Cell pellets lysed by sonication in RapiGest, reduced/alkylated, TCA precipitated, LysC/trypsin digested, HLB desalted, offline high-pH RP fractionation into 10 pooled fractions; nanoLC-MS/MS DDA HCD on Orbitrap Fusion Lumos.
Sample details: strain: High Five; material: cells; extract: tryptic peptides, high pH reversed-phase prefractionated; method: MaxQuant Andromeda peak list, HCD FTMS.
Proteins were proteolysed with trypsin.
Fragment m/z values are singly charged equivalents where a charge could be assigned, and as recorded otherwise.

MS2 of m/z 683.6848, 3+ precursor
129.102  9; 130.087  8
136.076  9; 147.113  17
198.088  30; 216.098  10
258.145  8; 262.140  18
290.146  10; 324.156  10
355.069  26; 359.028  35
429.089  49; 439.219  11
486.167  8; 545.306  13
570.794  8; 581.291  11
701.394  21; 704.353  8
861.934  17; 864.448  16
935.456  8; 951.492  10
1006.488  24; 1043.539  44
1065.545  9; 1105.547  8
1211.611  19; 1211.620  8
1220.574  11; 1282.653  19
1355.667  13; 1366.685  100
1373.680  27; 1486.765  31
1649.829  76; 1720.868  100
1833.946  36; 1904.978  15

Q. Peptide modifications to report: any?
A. None to report.

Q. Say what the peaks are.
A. 147.113: y1, 439.219: y3, 581.291: y5, 1373.680: y12, 1486.765: y13, 1649.829: y14, 1720.868: y15, 1833.946: y16, 1904.978: y17, 216.098: b3, 1355.667: b13, 129.102: y1-H2O, 130.087: y1-NH3, 258.145: y2-H2O, 198.088: b3-H2O, 136.076: imm Y

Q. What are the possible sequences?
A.
1) GSALAYLGRHEEAIAAYEK - 0.99

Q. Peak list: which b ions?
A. b3 and b13.

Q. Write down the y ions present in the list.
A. y1, y3, y5, y12, y13, y14, y15, y16 and y17.

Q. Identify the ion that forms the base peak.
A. It is y15 at m/z 1720.868: the last 15 residues (AYLGRHEEAIAAYEK), charge 1+.

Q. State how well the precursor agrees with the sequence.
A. We calculate m/z 683.6848, so the error is -0.1 ppm.